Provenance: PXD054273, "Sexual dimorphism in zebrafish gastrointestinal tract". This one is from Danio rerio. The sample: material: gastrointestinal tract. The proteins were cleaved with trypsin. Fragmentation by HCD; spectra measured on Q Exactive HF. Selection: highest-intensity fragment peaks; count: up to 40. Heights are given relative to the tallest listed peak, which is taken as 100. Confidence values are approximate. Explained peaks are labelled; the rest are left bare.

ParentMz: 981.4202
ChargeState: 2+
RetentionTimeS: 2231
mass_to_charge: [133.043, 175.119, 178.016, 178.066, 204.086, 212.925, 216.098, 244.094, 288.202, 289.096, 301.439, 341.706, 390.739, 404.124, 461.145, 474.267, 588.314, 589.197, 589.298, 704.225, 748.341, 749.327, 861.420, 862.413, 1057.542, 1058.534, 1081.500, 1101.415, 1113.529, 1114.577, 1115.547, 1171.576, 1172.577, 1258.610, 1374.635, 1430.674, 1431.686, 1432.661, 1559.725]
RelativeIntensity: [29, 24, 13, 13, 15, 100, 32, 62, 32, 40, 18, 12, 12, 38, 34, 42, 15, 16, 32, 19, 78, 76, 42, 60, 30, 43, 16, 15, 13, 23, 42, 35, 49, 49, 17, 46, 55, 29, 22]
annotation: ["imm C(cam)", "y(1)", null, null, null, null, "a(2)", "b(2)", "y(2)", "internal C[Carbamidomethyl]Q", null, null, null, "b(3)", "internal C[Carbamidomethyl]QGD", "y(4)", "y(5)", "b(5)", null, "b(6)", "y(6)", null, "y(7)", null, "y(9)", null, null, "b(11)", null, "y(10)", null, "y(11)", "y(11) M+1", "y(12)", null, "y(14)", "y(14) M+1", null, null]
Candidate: [Carbamidomethyl]-DAC[Carbamidomethyl]QGDSGGPVIC[Carbamidomethyl]NGELR - less likely, 30% / D[Carbamidomethyl]AC[Carbamidomethyl]QGDSGGPVIC[Carbamidomethyl]NGELR - less likely, 10%
Localization is not certain.